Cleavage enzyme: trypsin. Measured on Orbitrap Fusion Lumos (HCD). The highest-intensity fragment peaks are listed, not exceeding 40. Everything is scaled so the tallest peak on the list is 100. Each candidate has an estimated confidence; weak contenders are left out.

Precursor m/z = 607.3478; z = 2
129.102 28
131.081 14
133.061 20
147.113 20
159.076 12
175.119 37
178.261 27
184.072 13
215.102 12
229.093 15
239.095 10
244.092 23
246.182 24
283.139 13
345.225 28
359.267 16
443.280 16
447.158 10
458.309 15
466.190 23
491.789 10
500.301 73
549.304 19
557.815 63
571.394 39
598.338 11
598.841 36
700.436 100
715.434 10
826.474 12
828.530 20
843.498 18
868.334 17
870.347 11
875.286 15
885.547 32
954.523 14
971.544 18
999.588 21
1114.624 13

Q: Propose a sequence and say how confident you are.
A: VDNGKELIAVR [near certain]

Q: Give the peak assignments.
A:
m/z 175.119: y1
m/z 345.225: y3
m/z 458.309: y4
m/z 571.394: y5
m/z 700.436: y6
m/z 828.530: y7
m/z 885.547: y8
m/z 443.280: y8++
m/z 999.588: y9
m/z 500.301: y9++
m/z 1114.624: y10
m/z 557.815: y10++
m/z 215.102: b2
m/z 491.789: y9-NH3++
m/z 549.304: y10-NH3++
m/z 598.338: p-H2O++
m/z 598.841: p-NH3++

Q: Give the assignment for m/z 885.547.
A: Peak m/z 885.547 -> y8: the last 8 residues (GKELIAVR), charge 1+.

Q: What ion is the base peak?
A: Identity of m/z 700.436: y6 - the last 6 residues (ELIAVR), charge 1+.